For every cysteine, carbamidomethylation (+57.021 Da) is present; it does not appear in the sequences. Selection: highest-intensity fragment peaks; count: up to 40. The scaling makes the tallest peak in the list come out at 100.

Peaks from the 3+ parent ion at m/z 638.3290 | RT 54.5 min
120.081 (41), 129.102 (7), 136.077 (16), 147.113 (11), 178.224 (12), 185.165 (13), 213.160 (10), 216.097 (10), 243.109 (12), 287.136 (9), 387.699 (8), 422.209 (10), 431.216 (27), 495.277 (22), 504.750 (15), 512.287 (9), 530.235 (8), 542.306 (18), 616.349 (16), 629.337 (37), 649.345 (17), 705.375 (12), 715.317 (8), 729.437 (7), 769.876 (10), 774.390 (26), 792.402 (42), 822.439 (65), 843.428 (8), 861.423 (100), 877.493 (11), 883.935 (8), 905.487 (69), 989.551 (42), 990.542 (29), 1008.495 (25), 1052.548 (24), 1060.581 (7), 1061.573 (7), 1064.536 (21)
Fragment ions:
mz,ion
861.42,y7
905.49,b8
792.40,b7
120.08,imm. F
431.22,y7++
774.39,b7-H2O
1008.50,y8
1052.55,b9
542.31,b5
649.35,y5
136.08,imm. Y
504.75,y8++
705.38,b6
147.11,y1
877.49,a8
769.88,b13++
422.21,y7-H2O++
512.29,y4
883.94,b15++
387.70,b7-H2O++
715.32,int PDHHVE
129.10,y1-H2O
Putative IDs:
#1 RQGSLYSLFPDHHVEK, probability 99%
PTMs: none
Calculated mass: 1911.9591 Da
Mass error: +3.1 ppm
Intensity explained: 61%
Cleavages seen: 9 of 15
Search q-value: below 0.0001
Order not shown by the fragments: R1-L5, P10-D11, V14-E15

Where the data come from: Proteins were proteolysed with trypsin. Which instrument and fragmentation? Orbitrap Fusion Lumos and HCD.